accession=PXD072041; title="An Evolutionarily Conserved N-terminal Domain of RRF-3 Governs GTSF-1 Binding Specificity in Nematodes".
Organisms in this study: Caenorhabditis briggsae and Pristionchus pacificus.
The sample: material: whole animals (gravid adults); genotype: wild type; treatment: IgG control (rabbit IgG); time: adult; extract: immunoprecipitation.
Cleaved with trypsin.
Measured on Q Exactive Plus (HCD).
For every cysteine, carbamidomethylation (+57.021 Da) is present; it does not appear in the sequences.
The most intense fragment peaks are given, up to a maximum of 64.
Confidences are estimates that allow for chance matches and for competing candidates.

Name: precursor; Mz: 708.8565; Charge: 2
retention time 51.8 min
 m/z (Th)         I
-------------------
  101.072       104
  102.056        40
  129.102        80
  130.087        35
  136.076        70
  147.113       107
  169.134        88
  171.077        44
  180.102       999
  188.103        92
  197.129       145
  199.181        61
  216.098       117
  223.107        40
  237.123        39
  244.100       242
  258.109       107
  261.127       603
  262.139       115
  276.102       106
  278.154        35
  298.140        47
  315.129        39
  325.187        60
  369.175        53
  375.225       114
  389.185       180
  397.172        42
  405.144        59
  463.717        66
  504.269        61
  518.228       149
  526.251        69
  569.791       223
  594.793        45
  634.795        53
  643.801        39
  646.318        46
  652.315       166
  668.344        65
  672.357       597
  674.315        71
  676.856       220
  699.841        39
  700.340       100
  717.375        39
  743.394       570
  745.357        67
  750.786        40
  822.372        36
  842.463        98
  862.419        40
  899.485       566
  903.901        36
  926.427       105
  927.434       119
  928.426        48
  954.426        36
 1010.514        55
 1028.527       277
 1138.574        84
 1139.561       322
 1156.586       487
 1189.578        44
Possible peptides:
1. LM[Oxidation]QEGVAPAELDK, probability 0.99
Mods: oxidation on M2 | Precursor mass error: +1.3 ppm | Bond coverage: 11 of 12 | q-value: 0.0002 | Protein: Trifunctional enzyme subunit alpha, mitochondrial (WBGene00099283, A0A2A6BV34) | Residues: 552-564 | Stretches of unproven order: P8-A9
Ion assignments: 101.072 (Imm-Q); 102.056 (Imm-E); 129.102 (y(1)-H2O); 130.087 (y(1)-NH3); 147.113 (y(1)); 197.129 (b(2)-CH4SO); 258.109 (int. QE); 261.127 (b(2)); 262.139 (y(2)); 276.102 (int. M[Oxidation]Q); 298.140 (int. PAE); 315.129 (int. QEG); 325.187 (b(3)-CH4SO); 369.175 (int. APAE); 375.225 (y(3)); 389.185 (b(3)); 405.144 (int. M[Oxidation]QE); 504.269 (y(4)); 518.228 (b(4)); 526.251 (int. PAELD); 569.791 (y(11)-H2O 2+); 643.801 (y(12)-NH3 2+); 652.315 (y(12) 2+); 672.357 (y(6)); 674.315 (b(6)); 676.856 (prec-CH4SO 2+); 700.340 (prec-NH3 2+); 743.394 (y(7)); 745.357 (b(7)); 842.463 (y(8)); 899.485 (y(9)); 1010.514 (y(10)-H2O); 1028.527 (y(10)); 1138.574 (y(11)-H2O); 1139.561 (y(11)-NH3); 1156.586 (y(11))